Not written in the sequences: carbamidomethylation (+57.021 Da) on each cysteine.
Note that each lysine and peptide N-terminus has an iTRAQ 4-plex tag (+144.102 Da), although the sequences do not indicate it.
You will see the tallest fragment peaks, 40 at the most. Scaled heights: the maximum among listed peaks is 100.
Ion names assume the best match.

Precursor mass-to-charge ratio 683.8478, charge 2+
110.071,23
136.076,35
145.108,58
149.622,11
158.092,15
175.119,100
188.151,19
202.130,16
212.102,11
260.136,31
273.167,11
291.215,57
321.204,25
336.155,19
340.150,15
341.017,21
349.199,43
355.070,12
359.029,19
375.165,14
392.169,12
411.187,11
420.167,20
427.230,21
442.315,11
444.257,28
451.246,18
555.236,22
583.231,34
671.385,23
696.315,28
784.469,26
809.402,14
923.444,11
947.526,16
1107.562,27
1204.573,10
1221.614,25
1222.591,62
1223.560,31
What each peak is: [(175.119, "y1"), (444.257, "y4"), (671.385, "y6"), (784.469, "y7"), (947.526, "y8"), (1107.562, "y9"), (260.136, "b1"), (420.167, "b2"), (583.231, "b3"), (696.315, "b4"), (809.402, "b5"), (923.444, "b6"), (158.092, "y1-NH3"), (427.230, "y4-NH3"), (392.169, "a2"), (555.236, "a3"), (212.102, "internal NP"), (136.076, "imm Y"), (145.108, "tag ion")]
Proposed peptides: {"DCYLLNPATR": "99%"}
Modifications: only the fixed ones | Elemental formula: C56[13C]3H95N16[15N]O18S | Error: -1.6 ppm | Bond coverage: 7 of 9 | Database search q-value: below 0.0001 | Observed mass: 1365.681 Da | Order not fixed by the main ion series: P7-T9

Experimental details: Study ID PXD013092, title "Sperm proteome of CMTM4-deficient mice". Sample species: Mus musculus. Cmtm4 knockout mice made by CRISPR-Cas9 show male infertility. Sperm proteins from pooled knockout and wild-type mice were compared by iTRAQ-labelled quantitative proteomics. Experimental condition: material: sperm; itraq mix: Cmtm4 knockout and wild type. The digest was prepared with trypsin. Instrument | Q Exactive.